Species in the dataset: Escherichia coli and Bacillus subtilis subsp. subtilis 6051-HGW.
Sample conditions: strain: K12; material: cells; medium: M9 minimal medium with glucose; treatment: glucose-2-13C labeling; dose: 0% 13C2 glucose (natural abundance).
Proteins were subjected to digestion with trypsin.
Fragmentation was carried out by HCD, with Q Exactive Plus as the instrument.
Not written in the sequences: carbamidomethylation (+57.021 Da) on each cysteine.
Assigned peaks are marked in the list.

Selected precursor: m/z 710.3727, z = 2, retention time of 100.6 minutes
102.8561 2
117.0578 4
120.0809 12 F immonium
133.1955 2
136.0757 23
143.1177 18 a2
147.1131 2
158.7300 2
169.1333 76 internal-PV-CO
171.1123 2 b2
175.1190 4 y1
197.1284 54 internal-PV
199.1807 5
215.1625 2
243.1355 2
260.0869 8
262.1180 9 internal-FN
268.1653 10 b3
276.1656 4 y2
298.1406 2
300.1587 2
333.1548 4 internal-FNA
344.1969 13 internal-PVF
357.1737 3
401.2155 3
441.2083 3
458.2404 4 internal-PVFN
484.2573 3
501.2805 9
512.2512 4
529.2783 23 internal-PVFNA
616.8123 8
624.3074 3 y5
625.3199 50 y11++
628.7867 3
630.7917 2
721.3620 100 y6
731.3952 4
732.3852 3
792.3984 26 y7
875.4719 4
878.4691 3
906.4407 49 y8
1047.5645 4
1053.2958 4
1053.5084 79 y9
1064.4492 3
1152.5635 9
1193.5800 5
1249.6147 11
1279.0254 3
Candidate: GIPVFNAPFSNTR [0.99]
PTMs: none
Elemental formula: C65H98N18O18
Calculated monoisotopic mass: 1418.7306 Da
Bond coverage: 9 of 12
From protein: D-3-phosphoglycerate dehydrogenase (serA, P0A9T2)
Taxon: Escherichia coli
Neutral mass: 1418.731 Da